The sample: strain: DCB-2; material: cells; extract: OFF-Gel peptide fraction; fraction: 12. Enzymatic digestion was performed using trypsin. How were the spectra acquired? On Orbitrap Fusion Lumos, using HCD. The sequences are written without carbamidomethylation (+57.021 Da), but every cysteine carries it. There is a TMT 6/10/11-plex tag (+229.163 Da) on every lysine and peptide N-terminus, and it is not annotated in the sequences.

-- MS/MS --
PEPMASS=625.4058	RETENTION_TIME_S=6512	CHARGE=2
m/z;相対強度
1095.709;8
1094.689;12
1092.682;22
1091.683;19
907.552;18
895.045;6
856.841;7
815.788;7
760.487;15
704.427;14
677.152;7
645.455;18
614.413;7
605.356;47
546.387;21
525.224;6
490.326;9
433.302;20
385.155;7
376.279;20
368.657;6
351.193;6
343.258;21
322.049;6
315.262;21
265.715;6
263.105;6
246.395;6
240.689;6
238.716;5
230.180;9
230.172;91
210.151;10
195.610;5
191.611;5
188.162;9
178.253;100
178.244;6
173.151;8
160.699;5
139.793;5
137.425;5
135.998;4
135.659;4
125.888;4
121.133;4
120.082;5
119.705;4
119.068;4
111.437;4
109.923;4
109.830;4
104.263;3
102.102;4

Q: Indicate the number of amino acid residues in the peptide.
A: 7 residues in total.

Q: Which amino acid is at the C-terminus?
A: K (lysine).

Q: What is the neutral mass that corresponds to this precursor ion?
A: Evaluating 2 × (m/z − 1.00728) gives 1248.797 Da.

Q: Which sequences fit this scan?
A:
* IFN(+0.98)VLGK [0.99]

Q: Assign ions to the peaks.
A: 230.172: cleaved tag, 605.356: b3, 315.262: a1, 546.387: y3, 343.258: b1, 376.279: y1, 433.302: y2, 907.552: y6, 645.455: y4, 760.487: y5, 704.427: b4, 490.326: b2, 120.082: immonium F